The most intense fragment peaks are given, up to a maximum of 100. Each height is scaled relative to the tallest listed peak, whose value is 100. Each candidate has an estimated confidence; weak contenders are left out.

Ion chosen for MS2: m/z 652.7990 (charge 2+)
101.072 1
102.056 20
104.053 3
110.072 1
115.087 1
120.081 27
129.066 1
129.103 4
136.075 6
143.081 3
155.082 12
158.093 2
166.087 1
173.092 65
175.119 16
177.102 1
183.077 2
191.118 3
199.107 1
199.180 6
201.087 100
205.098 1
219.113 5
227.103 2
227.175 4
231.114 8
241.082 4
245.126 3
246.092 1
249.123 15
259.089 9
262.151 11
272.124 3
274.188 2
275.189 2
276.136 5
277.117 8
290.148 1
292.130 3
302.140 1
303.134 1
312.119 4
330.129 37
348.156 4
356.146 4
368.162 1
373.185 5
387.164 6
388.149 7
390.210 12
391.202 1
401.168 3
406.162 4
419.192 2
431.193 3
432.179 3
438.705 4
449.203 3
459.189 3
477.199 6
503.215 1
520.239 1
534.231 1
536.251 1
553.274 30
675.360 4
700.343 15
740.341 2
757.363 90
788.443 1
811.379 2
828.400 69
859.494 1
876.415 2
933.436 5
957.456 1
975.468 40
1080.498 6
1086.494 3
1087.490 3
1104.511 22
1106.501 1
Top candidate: AEEFAGFYQSR
Confidence in the match: 0.99
Competing matches: nothing close
Chemical formula: C59H81N15O19
Calculated monoisotopic mass: 1303.5833 Da
Error: +0.1 ppm
Explained intensity: 84%
Bond coverage: 9 of 10
Source protein: Periplasmic binding protein (Pden_2567, A1B560)
Residues: 171-181
Organism: Paracoccus denitrificans
Assigned peaks: b2 = 201.09, y6 = 757.36, y7 = 828.40, a2 = 173.09, y8 = 975.47, b3 = 330.13, y4 = 553.27, imm(F) = 120.08, y9 = 1104.51, imm(E) = 102.06, y1 = 175.12, internal EF-CO = 249.12, y5 = 700.34, y3 = 390.21, y2 = 262.15, internal EF = 277.12, internal EEF-H2O = 388.15, imm(Y) = 136.08, b4 = 477.20, internal FAG = 276.14, y3-NH3 = 373.19, internal FA = 219.11, internal EEF = 406.16, internal EFA = 348.16, b3-H2O = 312.12, a4 = 449.20, y9-NH3 = 1087.49, y9-H2O = 1086.49, internal FA-CO = 191.12, b4-H2O = 459.19, internal YQ = 292.13, y2-NH3 = 245.13, y6-NH3 = 740.34, b2-H2O = 183.08, y7-NH3 = 811.38, y1-NH3 = 158.09, internal GF = 205.10, internal AG = 129.07, imm(Q) = 101.07, internal GFY = 368.16, internal GF-CO = 177.10, y4-NH3 = 536.25, y8-H2O = 957.46

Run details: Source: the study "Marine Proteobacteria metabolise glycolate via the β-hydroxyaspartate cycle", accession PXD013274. Biological source: Paracoccus denitrificans PD1222. Experimental condition: strain: PD1222; material: cells; time: mid-exponential phase; extract: SDS lysate, tryptic peptides (SP3). Proteolytic enzyme: trypsin. The instrument in this experiment was Q Exactive.